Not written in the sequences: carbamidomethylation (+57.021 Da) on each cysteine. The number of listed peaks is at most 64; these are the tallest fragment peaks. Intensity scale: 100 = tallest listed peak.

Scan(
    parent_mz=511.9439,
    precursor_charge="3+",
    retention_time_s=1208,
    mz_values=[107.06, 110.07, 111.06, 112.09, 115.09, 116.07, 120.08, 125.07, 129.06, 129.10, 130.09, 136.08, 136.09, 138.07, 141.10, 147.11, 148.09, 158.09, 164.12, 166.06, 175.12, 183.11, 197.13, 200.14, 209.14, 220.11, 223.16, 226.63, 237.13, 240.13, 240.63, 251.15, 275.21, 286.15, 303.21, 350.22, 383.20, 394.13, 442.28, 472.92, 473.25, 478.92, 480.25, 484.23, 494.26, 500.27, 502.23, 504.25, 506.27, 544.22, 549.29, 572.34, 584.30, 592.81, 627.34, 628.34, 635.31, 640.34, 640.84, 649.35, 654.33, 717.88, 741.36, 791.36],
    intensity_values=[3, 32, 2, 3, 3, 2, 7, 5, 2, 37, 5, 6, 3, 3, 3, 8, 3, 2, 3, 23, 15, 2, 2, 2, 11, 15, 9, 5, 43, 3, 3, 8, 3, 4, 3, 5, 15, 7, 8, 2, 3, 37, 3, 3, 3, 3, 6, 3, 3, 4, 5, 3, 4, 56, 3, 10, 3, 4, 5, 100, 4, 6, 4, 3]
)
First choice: VHISSVR(+14.02)SGYSTAR
Probability: 0.85
Other possibilities: none in contention
Elemental formula: C65H108N22O21
Monoisotopic mass: 1532.8059 Da
Cleavages seen: 7 of 13
Peak identities: 110.07: immonium H; 112.09: immonium R-17; 136.08: immonium Y; 158.09: y1-17; 175.12: y1; 209.14: a2; 223.16: internal HI-28; 237.13: b2; 251.15: internal HI; 350.22: b3; 478.92: y13^3; 506.27: precursor-17^3; 549.29: y10^2; 584.30: y11-17^2; 592.81: y11^2; 640.34: y12-18^2; 640.84: y12-17^2; 649.35: y12^2; 654.33: y6; 717.88: y13^2; 741.36: y7

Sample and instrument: The study's record names Homo sapiens and Mus musculus. The sample: strain: hiPSC-derived induced neurons; material: induced neurons; time: 3 weeks; extract: postsynaptic density fraction. enzyme=trypsin. Precursors were fragmented using HCD; instrument: Q Exactive.